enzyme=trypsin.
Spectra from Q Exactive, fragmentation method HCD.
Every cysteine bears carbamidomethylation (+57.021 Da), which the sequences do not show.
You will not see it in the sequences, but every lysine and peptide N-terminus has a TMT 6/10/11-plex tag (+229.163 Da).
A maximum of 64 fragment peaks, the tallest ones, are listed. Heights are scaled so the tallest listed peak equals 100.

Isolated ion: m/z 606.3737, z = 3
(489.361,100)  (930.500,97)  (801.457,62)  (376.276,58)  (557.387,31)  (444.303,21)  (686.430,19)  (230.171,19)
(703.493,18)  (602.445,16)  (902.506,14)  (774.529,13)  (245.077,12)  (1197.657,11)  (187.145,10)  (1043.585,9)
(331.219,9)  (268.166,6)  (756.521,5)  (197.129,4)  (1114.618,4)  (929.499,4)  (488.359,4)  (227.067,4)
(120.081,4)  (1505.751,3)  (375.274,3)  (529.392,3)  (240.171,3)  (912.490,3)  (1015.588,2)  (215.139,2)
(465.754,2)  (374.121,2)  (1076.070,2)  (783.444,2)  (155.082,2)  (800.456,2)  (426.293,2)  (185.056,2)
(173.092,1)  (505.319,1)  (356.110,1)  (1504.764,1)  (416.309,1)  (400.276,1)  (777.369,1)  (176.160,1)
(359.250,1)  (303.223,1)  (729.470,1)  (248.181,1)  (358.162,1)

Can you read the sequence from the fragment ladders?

The precursor at m/z 606.3737 with charge 3+ has a neutral mass of 1816.099 Da.

y series read C-terminus first; origin at water plus a proton (19.018):
y1 376.276: +357.258 = K(+229.16)
y2 489.361: +113.085 = L/I
y3 602.445: +113.084 = L/I
y4 703.493: +101.048 = T
y5 774.529: +71.036 = A
The gap from the last y ion to the whole peptide (MH+) is 1042.58, which corresponds to unidentified residues

Reading from the N-terminal end, the b series starts at a proton (1.007):
b1 331.219: +330.212 = T with the terminal +229.16
b2 444.303: +113.084 = L/I
b3 557.387: +113.084 = L/I
b4 686.430: +129.043 = E
b5 801.457: +115.027 = D
b6 930.500: +129.043 = E
b7 1043.585: +113.085 = L/I
b8 1114.618: +71.033 = A

With a calculated mass of 1816.096 Da, TLIEDEIATILK is the matched peptide. The ladders do not distinguish L from I.

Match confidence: secure
Marked peaks: internal AT-H2O at 155.082, internal AT at 173.092, internal TI-CO at 187.145, internal TI-H2O at 197.129, internal TI at 215.139, internal ED-H2O at 227.067, intact tag at 230.171, internal ED at 245.077, a1+ at 303.223, b1+ at 331.219, internal EDE-H2O at 356.110, internal IED at 358.162, y1-NH3+ at 359.250, internal EDE at 374.121, y1+ at 376.276, a2+ at 416.309, b2-H2O+ at 426.293, b2+ at 444.303, y2+ at 489.361, a3+ at 529.392, b3+ at 557.387, y3+ at 602.445, b4+ at 686.430, y4+ at 703.493, y5-H2O+ at 756.521, y5+ at 774.529, b5-H2O+ at 783.444, b5+ at 801.457, a6+ at 902.506, b6-H2O+ at 912.490, b6+ at 930.500, a7+ at 1015.588, b7+ at 1043.585, b8+ at 1114.618, b9-H2O+ at 1197.657